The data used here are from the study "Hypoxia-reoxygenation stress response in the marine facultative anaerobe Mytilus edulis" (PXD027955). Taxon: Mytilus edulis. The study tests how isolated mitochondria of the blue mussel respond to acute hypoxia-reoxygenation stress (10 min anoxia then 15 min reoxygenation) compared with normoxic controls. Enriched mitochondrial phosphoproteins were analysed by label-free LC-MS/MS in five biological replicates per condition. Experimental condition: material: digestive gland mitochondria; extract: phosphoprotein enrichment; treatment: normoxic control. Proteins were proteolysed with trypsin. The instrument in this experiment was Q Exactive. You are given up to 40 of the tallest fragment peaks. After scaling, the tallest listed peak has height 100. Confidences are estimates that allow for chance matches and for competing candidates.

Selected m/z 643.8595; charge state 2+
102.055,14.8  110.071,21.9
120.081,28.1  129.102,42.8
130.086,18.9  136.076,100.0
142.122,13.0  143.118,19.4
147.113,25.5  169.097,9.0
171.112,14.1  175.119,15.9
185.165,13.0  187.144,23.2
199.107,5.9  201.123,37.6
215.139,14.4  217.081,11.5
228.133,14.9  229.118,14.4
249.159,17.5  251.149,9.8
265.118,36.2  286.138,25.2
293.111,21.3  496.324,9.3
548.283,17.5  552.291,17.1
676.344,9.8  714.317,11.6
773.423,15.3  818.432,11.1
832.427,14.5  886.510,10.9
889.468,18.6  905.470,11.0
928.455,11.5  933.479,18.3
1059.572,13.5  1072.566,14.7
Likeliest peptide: LTDALNYHLVK
Assignment confidence: 99%
Molecular formula: C59H95N15O17; Calculated mass: 1285.7030 Da; Error: +1.1 ppm; Share of listed intensity explained: 40%; Bonds covered: 6 of 10; Protein: TGFBI (MEDL_9924, A0A8S3QHE4); Residues: 214-224; Protein's organism: Mytilus edulis; Measured neutral mass: 1285.704 Da; Order taken from the database: L1-T2, D3-A4, N6-Y7, L9-V10
Fragment assignments: Imm-Y = 136.076, y1-H2O = 129.102, y1 = 147.113, a2 = 187.144, Imm-H = 110.071, y1-NH3 = 130.086, y6 = 773.423, y9 = 1072.566, b2 = 215.139, b8 = 928.455, y7 = 886.510, y4 = 496.324